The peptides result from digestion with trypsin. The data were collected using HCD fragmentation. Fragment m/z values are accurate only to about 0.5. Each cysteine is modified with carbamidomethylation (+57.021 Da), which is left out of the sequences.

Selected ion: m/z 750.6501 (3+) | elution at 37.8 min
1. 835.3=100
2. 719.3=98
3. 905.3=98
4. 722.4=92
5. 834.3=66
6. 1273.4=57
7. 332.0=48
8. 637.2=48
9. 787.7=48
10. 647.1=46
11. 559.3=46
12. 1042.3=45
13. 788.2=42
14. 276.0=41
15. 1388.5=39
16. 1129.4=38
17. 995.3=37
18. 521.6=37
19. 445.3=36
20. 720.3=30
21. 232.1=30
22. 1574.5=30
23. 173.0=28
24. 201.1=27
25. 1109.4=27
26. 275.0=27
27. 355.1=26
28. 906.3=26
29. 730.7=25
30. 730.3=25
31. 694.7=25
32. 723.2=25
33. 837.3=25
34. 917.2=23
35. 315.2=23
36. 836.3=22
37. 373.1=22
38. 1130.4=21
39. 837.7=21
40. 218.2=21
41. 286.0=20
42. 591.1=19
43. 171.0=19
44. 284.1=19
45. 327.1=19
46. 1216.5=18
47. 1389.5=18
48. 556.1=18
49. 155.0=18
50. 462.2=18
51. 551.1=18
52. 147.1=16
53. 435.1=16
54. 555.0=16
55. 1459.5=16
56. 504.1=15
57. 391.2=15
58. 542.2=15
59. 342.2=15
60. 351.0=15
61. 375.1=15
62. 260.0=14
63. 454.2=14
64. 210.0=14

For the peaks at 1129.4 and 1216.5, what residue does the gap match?
Delta = 87.1; match: serine (S) (residue mass 87.0).

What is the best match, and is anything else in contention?
LSTDCVDADGSSHADGAEWTR
How sure: confident
Lower-ranked matches: none found

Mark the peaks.
173.0 is a2, 201.1 is b2, 276.0 is y2, 284.1 is b3-H2O, 462.2 is y3, 521.6 is y9^2, 556.1 is y10-H2O^2, 591.1 is y4, 637.2 is y12^2, 694.7 is y13^2, 719.3 is y6, 720.3 is y6+i, 730.7 is y14^2, 787.7 is y15^2, 834.3 is y7, 837.3 is y16^2, 905.3 is y8, 906.3 is y8+i, 917.2 is y17^2, 1042.3 is y9, 1129.4 is y10, 1130.4 is y10+i, 1216.5 is y11, 1273.4 is y12, 1388.5 is y13, 1389.5 is y13+i, 1459.5 is y14, 1574.5 is y15

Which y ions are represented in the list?
y2, y3, y4, y6, y7, y8, y9, y10, y11, y12, y13, y14, y15, y16 and y17.

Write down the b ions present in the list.
b2.

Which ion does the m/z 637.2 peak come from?
The identity of the m/z 637.2 peak is y12^2: the last 12 residues (GSSHADGAEWTR), charge 2+.

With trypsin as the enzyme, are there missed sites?
There are none.